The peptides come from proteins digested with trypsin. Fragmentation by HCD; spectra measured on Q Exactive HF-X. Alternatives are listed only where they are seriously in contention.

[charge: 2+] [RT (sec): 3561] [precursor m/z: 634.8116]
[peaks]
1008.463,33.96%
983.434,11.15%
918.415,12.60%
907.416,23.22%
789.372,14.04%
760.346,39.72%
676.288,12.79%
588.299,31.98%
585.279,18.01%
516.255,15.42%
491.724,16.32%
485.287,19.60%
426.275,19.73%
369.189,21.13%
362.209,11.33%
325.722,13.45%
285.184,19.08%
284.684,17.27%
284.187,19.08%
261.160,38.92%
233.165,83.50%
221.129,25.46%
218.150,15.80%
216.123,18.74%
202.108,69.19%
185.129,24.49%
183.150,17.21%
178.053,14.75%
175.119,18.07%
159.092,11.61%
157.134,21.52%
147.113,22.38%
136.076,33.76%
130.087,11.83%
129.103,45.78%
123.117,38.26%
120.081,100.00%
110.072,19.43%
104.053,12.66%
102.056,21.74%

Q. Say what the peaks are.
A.
m/z 147.113: y1
m/z 218.150: y2
m/z 588.299: y6
m/z 760.346: y8
m/z 907.416: y9
m/z 1008.463: y10
m/z 261.160: b2
m/z 362.209: b3
m/z 129.103: y1-H2O
m/z 130.087: y1-NH3
m/z 233.165: a2
m/z 120.081: immonium F

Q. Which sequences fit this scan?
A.
* FLTFGDGPTDAK - confident, 99%